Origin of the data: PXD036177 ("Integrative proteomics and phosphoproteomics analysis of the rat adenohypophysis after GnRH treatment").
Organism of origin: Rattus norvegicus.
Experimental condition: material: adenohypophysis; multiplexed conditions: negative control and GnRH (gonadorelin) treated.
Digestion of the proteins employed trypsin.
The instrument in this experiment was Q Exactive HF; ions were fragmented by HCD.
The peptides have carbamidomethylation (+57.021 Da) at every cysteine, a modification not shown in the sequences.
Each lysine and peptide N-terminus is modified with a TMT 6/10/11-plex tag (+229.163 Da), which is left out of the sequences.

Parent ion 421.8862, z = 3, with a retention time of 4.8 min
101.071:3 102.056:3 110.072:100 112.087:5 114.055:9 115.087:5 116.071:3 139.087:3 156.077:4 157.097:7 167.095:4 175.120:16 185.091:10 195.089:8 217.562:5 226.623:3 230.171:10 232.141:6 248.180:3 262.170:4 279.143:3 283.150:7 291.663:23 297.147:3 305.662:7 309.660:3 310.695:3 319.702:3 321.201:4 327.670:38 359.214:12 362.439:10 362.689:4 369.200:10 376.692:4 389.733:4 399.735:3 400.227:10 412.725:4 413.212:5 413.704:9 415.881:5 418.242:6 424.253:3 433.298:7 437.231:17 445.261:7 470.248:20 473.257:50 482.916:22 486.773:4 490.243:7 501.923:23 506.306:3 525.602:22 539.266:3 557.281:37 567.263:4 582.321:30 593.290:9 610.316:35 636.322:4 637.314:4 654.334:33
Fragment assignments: 175.120 y1, 232.141 y2, 369.200 y3, 470.248 y4, 557.281 y5, 279.143 y5^2+, 654.334 y6, 327.670 y6^2+, 359.214 b1, 473.257 b2, 610.316 b3, 305.662 b3^2+, 226.623 y4-H2O^2+, 539.266 y5-H2O, 636.322 y6-H2O, 593.290 b3-NH3, 297.147 b3-NH3^2+, 445.261 a2, 582.321 a3, 415.881 p-H2O^3+, 157.097 internal-PS-CO, 167.095 internal-HG-CO, 185.091 internal-PS, 195.089 internal-HG, 102.056 immonium E, 110.072 immonium H, 112.087 immonium R-NH3, 230.171 tag ion
Hits:
  ENHPSTHGR (99%)
Formula: C49[13C]4H83N18[15N]O17 | Monoisotopic mass: 1262.6319 Da | Bonds covered: 8 of 8 | Precursor neutral mass: 1262.637 Da